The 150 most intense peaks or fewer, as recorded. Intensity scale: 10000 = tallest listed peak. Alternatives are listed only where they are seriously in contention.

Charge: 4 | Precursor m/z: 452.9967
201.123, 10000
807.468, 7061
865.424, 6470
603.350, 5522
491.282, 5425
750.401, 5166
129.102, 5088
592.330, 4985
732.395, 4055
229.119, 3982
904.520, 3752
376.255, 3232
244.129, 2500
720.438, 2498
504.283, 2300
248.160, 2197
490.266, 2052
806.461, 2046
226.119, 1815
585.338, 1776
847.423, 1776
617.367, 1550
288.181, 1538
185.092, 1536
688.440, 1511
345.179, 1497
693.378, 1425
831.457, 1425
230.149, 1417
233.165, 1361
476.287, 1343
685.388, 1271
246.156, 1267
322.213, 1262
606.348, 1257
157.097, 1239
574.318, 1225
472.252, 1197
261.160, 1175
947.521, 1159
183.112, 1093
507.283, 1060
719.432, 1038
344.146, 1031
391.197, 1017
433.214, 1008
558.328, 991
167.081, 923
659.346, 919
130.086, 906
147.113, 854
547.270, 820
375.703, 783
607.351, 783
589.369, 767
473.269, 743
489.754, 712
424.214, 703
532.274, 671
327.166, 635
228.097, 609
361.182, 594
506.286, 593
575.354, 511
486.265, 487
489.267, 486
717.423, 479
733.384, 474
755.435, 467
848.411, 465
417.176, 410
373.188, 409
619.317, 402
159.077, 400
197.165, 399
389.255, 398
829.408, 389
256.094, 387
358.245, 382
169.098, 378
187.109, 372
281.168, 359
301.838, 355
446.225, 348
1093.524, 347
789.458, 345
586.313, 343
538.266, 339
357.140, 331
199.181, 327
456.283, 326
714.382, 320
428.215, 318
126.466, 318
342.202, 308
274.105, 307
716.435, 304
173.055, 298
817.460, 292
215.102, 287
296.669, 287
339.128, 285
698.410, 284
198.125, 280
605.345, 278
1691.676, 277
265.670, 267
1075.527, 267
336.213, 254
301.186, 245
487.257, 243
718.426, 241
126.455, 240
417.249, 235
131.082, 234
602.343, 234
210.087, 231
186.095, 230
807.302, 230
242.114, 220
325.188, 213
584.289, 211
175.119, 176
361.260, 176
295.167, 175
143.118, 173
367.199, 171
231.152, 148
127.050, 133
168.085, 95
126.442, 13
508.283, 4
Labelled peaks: 147.113 y1 +K, 248.160 y2 +T, 376.255 y3 +K, 491.282 y4 +N(+0.98), 592.330 y5 +T, 296.669 y5^2, 693.378 y6 +T, 750.401 y7 +G, 375.703 y7^2, 865.424 y8 +D, 433.214 y8^2, 489.754 y9^2 +L, 547.270 y10^2 +D, 215.102 b2 +VD, 490.266 b4 +KF, 603.350 b5 +L, 716.435 b6 +I, 831.457 b7 +D, 129.102 y1-H2O, 130.086 y1-NH3, 230.149 y2-H2O, 358.245 y3-H2O, 473.269 y4-H2O, 574.318 y5-H2O, 732.395 y7-H2O, 424.214 y8-H2O^2, 1075.527 y10-H2O, 538.266 y10-H2O^2, 325.188 b3-H2O, 472.252 b4-H2O, 585.338 b5-H2O, 187.109 a2, 575.354 a5, 688.440 a6, 131.082 GT-CO internal, 159.077 GT internal, 173.055 DG internal, 201.123 ID-CO internal, 229.119 ID internal, 233.165 FL-CO internal, 244.129 DK internal, 256.094 DGT-H2O internal, 261.160 FL internal, 274.105 DGT internal, 327.166 TN(+0.98)K-H2O internal, 342.202 LID internal, 344.146 DLD internal, 345.179 TN(+0.98)K internal, 389.255 KFL internal, 391.197 DKF internal, 446.225 TTN(+0.98)K internal, 489.267 FLID internal, 504.283 DKFL internal, 231.152 y2-H2O M+1
Likeliest peptide: VDKFLIDLDGTTN(+0.98)KTK 0.99
PTMs: deamidation on N13 | Molecular formula: C80H133N19O28 | Monoisotopic mass: 1807.9567 Da | Backbone bonds with an ion: 13 of 15 | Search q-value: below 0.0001 | Residues the ladder does not order: V1-D2, K3-F4

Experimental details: Species of origin: Sordaria macrospora. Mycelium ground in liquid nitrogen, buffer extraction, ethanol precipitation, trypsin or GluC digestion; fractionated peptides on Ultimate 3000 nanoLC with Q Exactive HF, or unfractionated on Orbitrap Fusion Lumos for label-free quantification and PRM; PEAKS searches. Experimental condition: strain: R19027 (wild type); genotype: wild type; genome: PRJNA391581; material: mycelium; time: 7 days; medium: BMM liquid medium; method: trypsin digestion, pH 8. Enzyme: trypsin.